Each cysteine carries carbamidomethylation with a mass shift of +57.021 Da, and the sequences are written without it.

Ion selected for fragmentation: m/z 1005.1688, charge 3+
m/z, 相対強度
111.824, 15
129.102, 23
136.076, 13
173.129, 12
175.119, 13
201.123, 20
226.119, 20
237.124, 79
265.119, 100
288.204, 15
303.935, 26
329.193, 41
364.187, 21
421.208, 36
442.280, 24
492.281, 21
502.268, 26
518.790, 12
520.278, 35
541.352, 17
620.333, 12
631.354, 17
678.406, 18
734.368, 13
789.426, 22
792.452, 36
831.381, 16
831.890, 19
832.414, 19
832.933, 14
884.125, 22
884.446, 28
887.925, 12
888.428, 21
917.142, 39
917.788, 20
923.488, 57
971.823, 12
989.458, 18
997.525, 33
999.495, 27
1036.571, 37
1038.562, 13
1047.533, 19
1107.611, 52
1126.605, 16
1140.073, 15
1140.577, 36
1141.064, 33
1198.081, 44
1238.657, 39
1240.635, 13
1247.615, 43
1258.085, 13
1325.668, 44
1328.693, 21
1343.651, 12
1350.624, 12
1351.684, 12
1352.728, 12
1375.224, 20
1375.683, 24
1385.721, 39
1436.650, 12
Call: TYVGVVDGEKEGDSPQ[+0.9840]LMAIMNHVLGPR [moderate]
Neutral mass: 3012.485 Da
Annotation: Imm-Y (136.076) | y1 (175.119) | a2 (237.124) | b2 (265.119) | y3 (329.193) | b3 (364.187) | b4 (421.208) | y4 (442.280) | a5 (492.281) | b5-18 (502.268) | y9(2+) (518.790) | b5 (520.278) | y5 (541.352) | y6 (678.406) | b7 (734.368) | y14(2+) (789.426) | y7 (792.452) | b16(2+) (831.890) | y15(2+) (832.933) | b17(2+) (888.428) | y8 (923.488) | b19(2+) (989.458) | prec-17(3+) (999.495) | y9 (1036.571) | y19(2+) (1047.533) | y10 (1107.611) | y21(2+) (1140.577) | y22(2+) (1198.081) | y11 (1238.657) | y23(2+) (1247.615) | y25(2+) (1325.668) | b14 (1436.650)

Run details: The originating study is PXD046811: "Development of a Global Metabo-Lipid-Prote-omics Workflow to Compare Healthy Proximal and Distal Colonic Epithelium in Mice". Source organism: Mus musculus. Recorded for this sample: genotype: wild type; health: healthy. Proteolysis was carried out with trypsin. These are HCD spectra acquired on Q Exactive HF-X.